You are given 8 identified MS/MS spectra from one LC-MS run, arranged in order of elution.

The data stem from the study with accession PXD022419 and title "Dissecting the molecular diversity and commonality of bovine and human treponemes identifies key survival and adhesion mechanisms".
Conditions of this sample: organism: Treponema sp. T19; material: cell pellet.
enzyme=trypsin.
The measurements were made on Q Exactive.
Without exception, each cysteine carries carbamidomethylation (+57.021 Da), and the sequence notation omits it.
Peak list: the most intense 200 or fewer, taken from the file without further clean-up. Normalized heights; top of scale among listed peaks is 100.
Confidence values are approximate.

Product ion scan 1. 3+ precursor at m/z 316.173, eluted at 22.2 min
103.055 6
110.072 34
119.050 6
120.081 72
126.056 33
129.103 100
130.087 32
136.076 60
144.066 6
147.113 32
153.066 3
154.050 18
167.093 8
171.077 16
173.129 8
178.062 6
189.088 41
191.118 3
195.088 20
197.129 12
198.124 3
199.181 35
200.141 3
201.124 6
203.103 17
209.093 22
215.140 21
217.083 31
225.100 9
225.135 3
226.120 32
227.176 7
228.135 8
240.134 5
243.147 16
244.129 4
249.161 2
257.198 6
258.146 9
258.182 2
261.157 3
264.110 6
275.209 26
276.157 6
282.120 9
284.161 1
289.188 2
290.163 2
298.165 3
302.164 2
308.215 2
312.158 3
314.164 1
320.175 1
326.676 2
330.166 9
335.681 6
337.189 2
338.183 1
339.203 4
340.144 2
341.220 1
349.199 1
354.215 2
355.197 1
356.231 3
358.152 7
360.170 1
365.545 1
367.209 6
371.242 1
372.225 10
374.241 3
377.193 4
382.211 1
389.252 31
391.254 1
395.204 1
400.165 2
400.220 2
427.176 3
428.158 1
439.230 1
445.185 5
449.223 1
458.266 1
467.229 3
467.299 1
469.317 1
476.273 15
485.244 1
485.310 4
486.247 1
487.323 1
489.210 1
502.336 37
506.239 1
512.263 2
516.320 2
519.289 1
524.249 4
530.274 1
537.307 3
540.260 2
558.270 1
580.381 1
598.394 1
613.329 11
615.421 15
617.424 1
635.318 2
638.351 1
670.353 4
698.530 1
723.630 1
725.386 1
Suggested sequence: IYGHSLEK
Certainty: secure, 98%
Alternative assignments: none
Labelled peaks:
- immonium H, 110.072
- y1-H2O, 129.103
- y1-NH3, 130.087
- immonium Y, 136.076
- y1, 147.113
- a2, 249.161
- y2-H2O, 258.146
- internal-GHS-H2O, 264.110
- y2, 276.157
- internal-GHS, 282.120
- y5-H2O^2, 298.165
- internal-SLE-H2O, 312.158
- internal-HSL-H2O, 320.175
- y6-H2O^2, 326.676
- internal-SLE, 330.166
- y6^2, 335.681
- internal-HSL, 338.183
- internal-YGH, 358.152
- internal-GHSL, 395.204
- internal-YGHS, 445.185
- y4-H2O, 458.266
- internal-HSLE, 467.229
- y4, 476.273
- a5, 530.274
- b5-H2O, 540.260
- b5, 558.270
- y5, 613.329
- y6, 670.353

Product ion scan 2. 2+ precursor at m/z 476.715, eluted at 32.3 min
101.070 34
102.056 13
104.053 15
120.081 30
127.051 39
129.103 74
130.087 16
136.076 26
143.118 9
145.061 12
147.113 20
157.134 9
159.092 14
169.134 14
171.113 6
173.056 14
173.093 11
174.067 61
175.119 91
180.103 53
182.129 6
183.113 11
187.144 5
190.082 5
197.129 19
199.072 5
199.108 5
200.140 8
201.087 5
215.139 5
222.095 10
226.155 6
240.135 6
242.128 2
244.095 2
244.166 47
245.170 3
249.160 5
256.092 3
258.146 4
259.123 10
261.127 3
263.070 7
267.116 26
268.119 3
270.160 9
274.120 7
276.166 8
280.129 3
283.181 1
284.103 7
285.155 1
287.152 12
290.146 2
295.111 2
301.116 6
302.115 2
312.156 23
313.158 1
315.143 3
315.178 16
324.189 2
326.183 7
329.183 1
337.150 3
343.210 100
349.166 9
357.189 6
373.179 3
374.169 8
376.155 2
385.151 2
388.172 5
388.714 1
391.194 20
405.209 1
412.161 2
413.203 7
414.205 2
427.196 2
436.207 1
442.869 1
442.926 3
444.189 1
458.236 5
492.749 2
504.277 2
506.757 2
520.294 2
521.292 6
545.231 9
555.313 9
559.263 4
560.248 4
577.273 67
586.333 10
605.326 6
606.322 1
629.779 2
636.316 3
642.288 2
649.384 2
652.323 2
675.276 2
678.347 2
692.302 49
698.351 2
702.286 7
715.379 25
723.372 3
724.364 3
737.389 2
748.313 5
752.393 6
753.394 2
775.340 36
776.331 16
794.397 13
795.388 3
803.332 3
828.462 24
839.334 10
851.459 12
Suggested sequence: IM(+15.99)DWTDR
Certainty: secure, 99%
Alternative assignments: none
Labelled peaks:
- immonium M, 104.053
- immonium W, 159.092
- y1, 175.119
- b2-CH4SO, 197.129
- b2, 261.127
- y2, 290.146
- b3-CH4SO, 312.156
- b3-CH4SO 13C, 313.158
- y3-H2O, 373.179
- y3-NH3, 374.169
- b3, 376.155
- y3, 391.194
- y4-H2O, 559.263
- y4-NH3, 560.248
- y4, 577.273
- y5-NH3, 675.276
- y5, 692.302
- y6-CH4SO, 775.340
- y6, 839.334

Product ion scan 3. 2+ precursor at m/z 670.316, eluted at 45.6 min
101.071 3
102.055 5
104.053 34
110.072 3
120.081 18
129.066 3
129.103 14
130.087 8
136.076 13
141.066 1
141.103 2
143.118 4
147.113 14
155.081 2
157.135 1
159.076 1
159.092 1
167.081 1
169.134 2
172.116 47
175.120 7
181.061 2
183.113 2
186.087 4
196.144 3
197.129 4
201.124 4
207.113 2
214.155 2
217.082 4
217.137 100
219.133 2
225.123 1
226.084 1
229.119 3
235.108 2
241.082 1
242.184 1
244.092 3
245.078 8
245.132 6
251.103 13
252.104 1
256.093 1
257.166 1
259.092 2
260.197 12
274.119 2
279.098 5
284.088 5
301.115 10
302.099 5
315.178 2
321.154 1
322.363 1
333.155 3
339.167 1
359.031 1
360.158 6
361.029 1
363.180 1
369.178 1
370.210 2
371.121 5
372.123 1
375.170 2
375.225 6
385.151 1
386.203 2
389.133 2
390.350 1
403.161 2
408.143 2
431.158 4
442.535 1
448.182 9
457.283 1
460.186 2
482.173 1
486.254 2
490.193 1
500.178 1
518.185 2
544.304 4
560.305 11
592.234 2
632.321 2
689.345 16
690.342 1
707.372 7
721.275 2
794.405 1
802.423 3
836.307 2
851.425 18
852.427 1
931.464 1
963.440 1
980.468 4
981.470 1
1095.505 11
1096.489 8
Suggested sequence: MIDEGSFGQDIK
Certainty: secure, 99%
Alternative assignments: none
Labelled peaks:
- immonium Q, 101.071
- immonium E, 102.055
- immonium M, 104.053
- immonium F, 120.081
- y1-H2O, 129.103
- y1-NH3, 130.087
- y1, 147.113
- internal-GQ, 186.087
- internal-ID-CO, 201.124
- internal-SF-CO, 207.113
- internal-DE-CO, 217.082
- a2, 217.137
- internal-ID, 229.119
- internal-SF, 235.108
- y2-H2O, 242.184
- internal-QD, 244.092
- internal-DE, 245.078
- b2, 245.132
- y2, 260.197
- internal-DEG-H2O, 284.088
- internal-GQD, 301.115
- internal-DEG, 302.099
- internal-FGQ, 333.155
- b3, 360.158
- y3, 375.225
- internal-DEGS, 389.133
- internal-FGQD, 448.182
- y4-NH3, 486.254
- y5, 560.305
- y6, 707.372
- y7, 794.405
- y8, 851.425
- y8 13C, 852.427
- y9-NH3, 963.440
- y9, 980.468
- y9 13C, 981.470
- y10, 1095.505

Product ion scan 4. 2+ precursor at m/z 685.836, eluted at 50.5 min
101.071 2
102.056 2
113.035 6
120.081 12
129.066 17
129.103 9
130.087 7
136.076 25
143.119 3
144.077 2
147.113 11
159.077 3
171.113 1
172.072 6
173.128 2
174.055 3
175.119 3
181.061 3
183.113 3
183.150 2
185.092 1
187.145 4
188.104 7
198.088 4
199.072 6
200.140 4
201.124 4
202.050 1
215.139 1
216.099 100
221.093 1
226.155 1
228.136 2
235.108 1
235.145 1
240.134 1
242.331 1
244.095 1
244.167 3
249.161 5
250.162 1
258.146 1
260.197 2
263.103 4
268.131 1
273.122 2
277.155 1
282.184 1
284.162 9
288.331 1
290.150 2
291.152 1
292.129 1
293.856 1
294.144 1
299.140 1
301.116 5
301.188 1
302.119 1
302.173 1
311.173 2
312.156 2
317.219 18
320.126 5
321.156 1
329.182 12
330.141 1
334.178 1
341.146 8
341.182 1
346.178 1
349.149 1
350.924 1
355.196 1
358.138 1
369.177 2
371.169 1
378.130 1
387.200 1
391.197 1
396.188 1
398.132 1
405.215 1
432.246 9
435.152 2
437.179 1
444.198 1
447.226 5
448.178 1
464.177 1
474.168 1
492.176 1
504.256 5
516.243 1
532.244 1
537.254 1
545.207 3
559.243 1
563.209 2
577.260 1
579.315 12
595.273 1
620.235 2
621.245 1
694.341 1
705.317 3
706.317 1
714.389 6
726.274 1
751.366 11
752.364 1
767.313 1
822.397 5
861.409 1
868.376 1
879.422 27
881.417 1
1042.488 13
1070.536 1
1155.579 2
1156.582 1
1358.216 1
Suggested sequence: TNLYGAGDFDGIK
Certainty: secure, 99%
Alternative assignments: none
Labelled peaks:
- internal-GA-CO, 101.071
- immonium F, 120.081
- internal-GA, 129.066
- y1-H2O, 129.103
- y1-NH3, 130.087
- immonium Y, 136.076
- internal-GI-CO, 143.119
- y1, 147.113
- internal-GI, 171.113
- a2, 188.104
- b2-H2O, 198.088
- b2-NH3, 199.072
- internal-NL-CO, 200.140
- b2, 216.099
- internal-YG, 221.093
- internal-NL, 228.136
- internal-DF-CO, 235.108
- internal-AGD, 244.095
- internal-LY-CO, 249.161
- internal-LY-CO 13C, 250.162
- y2, 260.197
- internal-DF, 263.103
- internal-LY, 277.155
- internal-YGA, 292.129
- internal-GAGD, 301.116
- a3, 301.188
- internal-GAGD 13C, 302.119
- b3-H2O, 311.173
- b3-NH3, 312.156
- y3, 317.219
- internal-GDF, 320.126
- b3, 329.182
- internal-LYG, 334.178
- internal-YGAG, 349.149
- internal-DFD, 378.130
- internal-NLY, 391.197
- internal-LYGA, 405.215
- y4, 432.246
- internal-GDFD, 435.152
- b5-NH3, 532.244
- y5, 579.315
- y6, 694.341
- y7, 751.366
- y7 13C, 752.364
- y8, 822.397
- y9-H2O, 861.409
- y9, 879.422
- y10, 1042.488
- y11, 1155.579
- y11 13C, 1156.582

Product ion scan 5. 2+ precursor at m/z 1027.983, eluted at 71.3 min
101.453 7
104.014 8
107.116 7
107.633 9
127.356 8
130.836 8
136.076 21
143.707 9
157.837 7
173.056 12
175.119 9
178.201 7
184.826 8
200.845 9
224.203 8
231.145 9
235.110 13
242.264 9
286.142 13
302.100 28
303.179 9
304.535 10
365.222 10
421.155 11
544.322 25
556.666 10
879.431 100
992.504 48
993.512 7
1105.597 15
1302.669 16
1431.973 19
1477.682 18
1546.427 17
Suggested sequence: IGDEVECM(+15.99)ILGYDIQAGR
Certainty: probable, 90%
Alternative assignments: none
Labelled peaks:
- immonium Y, 136.076
- internal-GD, 173.056
- y1, 175.119
- b3, 286.142
- internal-GDE, 302.100
- y3, 303.179
- y5, 544.322
- y8, 879.431
- y9, 992.504
- y9 13C, 993.512
- y10, 1105.597

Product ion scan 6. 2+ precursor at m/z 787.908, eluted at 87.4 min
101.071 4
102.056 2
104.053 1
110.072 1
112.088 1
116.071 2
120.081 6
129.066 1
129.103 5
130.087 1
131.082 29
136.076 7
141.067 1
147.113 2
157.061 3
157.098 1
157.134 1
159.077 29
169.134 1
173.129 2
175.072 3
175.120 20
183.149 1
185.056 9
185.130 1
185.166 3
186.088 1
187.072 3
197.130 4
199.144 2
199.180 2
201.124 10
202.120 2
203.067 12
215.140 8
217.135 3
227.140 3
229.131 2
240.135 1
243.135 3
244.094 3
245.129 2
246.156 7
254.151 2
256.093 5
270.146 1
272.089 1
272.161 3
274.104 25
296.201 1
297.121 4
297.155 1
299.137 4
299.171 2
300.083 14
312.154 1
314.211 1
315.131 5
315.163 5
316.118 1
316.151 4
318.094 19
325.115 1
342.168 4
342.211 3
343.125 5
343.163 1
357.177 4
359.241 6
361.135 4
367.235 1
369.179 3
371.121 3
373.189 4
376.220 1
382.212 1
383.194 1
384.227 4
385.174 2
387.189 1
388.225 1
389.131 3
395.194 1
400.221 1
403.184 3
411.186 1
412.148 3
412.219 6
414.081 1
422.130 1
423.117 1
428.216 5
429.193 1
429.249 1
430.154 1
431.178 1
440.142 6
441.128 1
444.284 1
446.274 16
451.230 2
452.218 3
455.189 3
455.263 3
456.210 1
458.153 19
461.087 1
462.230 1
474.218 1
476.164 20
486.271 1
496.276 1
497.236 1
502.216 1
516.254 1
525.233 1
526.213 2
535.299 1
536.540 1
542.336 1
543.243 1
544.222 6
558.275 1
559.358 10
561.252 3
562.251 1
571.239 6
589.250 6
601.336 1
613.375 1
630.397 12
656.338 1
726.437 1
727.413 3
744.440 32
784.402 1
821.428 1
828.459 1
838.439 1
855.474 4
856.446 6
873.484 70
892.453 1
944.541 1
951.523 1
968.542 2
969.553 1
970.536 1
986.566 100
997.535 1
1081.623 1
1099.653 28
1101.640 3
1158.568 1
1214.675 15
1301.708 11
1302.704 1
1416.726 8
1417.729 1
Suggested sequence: SADSDIIENALSLAR
Certainty: secure, 99%
Alternative assignments: none
Labelled peaks:
- immonium E, 102.056
- immonium R-NH3, 112.088
- a2, 131.082
- b2-H2O, 141.067
- internal-AL-CO, 157.134
- b2, 159.077
- internal-LS-CO, 173.129
- internal-DS-CO, 175.072
- y1, 175.120
- internal-DS-H2O, 185.056
- internal-AL, 185.130
- internal-NA, 186.088
- internal-AD, 187.072
- internal-LS, 201.124
- internal-DS, 203.067
- internal-IE-CO, 215.140
- y2-NH3, 229.131
- internal-IE, 243.135
- internal-EN, 244.094
- y2, 246.156
- internal-ALS-H2O, 254.151
- b3-H2O, 256.093
- internal-ALS, 272.161
- b3, 274.104
- internal-ENA-H2O, 297.121
- internal-NAL, 299.171
- internal-DSD-H2O, 300.083
- internal-LSL, 314.211
- internal-ENA, 315.131
- internal-SDI, 316.151
- internal-DSD, 318.094
- y3-NH3, 342.211
- b4-H2O, 343.125
- internal-IEN, 357.177
- y3, 359.241
- b4, 361.135
- internal-ADSD, 389.131
- internal-IENA, 428.216
- y4-NH3, 429.249
- internal-DSDI, 431.178
- y4, 446.274
- b5-H2O, 458.153
- b5, 476.164
- y5-NH3, 542.336
- y5, 559.358
- a6, 561.252
- a6 13C, 562.251
- b6-H2O, 571.239
- b6, 589.250
- y6-NH3, 613.375
- y6, 630.397
- y7-NH3, 727.413
- y7, 744.440
- y8-H2O, 855.474
- y8-NH3, 856.446
- y8, 873.484
- y9, 986.566
- y10, 1099.653
- y11, 1214.675
- y12, 1301.708
- y12 13C, 1302.704
- y13, 1416.726
- y13 13C, 1417.729

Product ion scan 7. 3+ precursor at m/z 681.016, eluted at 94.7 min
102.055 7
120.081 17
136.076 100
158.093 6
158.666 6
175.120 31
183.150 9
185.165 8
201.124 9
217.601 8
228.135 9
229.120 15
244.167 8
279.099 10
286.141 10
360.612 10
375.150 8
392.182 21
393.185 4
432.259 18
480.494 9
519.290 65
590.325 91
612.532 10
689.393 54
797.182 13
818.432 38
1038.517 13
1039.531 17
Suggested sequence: GDLYDLVLNGYEVASGSIR
Certainty: probable, 90%
Alternative assignments: none
Labelled peaks:
- immonium E, 102.055
- immonium Y, 136.076
- y1-NH3, 158.093
- y1, 175.120
- internal-SI, 201.124
- internal-LN, 228.135
- internal-DL, 229.120
- internal-YD, 279.099
- b3, 286.141
- internal-DLY, 392.182
- internal-DLY 13C, 393.185
- y4, 432.259
- y5, 519.290
- y6, 590.325
- y7, 689.393
- y8, 818.432
- y10, 1038.517

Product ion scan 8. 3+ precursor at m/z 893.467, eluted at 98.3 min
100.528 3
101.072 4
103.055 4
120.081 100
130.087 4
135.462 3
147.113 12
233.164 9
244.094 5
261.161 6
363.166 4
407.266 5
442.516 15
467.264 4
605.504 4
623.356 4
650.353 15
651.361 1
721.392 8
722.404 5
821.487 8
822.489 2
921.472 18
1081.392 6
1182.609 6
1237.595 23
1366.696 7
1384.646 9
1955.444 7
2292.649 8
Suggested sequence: IPIGAGNVVDEDGFIFLAEAGADFIK
Certainty: probable, 90%
Alternative assignments: none
Labelled peaks:
- immonium F, 120.081
- y1-NH3, 130.087
- y1, 147.113
- internal-FI-CO, 233.164
- internal-GAD, 244.094
- internal-FI, 261.161
- y3, 407.266
- b7, 623.356
- y6, 650.353
- y6 13C, 651.361
- y7, 721.392
- b9, 821.487
- b9 13C, 822.489
- y9, 921.472
- b13, 1237.595